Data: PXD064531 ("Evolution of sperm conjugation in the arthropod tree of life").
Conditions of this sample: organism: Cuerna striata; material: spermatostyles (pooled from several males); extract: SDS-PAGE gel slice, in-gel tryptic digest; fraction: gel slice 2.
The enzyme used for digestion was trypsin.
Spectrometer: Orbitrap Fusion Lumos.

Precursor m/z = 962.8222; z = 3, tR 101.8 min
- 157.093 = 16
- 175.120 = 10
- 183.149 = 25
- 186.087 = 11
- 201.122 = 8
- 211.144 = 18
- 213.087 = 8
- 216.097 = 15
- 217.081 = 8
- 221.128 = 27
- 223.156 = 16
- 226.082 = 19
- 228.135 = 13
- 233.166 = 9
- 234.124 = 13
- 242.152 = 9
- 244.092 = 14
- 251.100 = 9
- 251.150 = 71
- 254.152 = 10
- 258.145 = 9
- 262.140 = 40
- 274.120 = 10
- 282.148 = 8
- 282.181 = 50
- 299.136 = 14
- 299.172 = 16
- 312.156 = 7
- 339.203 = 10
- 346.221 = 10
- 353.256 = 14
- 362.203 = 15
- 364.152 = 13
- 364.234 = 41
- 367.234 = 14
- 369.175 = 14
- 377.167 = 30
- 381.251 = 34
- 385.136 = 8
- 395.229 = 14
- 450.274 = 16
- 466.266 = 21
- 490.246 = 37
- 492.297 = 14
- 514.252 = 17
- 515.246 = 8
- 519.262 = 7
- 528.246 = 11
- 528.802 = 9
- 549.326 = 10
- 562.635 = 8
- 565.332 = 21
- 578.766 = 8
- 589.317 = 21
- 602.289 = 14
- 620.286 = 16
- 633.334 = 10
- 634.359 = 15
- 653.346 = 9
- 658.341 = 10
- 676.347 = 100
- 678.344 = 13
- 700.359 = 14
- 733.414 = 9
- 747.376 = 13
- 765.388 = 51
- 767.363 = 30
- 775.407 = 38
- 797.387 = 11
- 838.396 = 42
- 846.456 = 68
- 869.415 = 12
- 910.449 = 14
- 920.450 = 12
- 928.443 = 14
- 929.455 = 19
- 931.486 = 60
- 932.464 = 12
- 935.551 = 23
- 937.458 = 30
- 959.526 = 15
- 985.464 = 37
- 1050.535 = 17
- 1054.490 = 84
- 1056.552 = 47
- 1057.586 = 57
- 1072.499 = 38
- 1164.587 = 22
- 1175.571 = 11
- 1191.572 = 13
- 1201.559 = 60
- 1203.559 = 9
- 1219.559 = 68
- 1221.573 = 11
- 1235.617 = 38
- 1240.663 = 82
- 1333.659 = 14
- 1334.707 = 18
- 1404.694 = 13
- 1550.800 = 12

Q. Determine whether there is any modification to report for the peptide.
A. No, none to report.

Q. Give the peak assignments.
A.
int(PL-28): 183.149
int(QG): 186.087
int(PL): 211.144
int(NE-28): 216.097
int(TD): 217.081
a2: 223.156
int(NE-18): 226.082
int(NE): 244.092
b2: 251.150
int(AVS): 258.145
y2: 262.140
int(PLA): 282.181
int(LQG): 299.172
b3-18: 346.221
b3: 364.234
y3: 377.167
int(PSPL): 395.229
int(PSPLA): 466.266
y4: 490.246
b4: 492.297
b10-17^2: 528.246
y10^2: 528.802
int(PSPLAV): 565.332
y5: 589.317
b6-17: 633.334
y6-18: 658.341
y6: 676.347
b7-18: 747.376
b7: 765.388
y7: 775.407
y8: 846.456
b8-18: 910.449
b8: 928.443
y9: 959.526
b9: 985.464
b10-18: 1054.490
b10: 1072.499
a11: 1191.572
b11-18: 1201.559
b11: 1219.559
y12: 1240.663

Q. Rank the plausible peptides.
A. LHLQGTDYGSFLANEPSPLAVSVIDDK (confident, 99%)

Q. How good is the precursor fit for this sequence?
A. A theoretical m/z of 962.8222 puts the error at 0.0 ppm.

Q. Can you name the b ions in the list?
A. b2, b3, b4, b7, b8, b9, b10 and b11.

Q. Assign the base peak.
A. Peak m/z 676.347 -> y6: the last 6 residues (SVIDDK), charge 1+.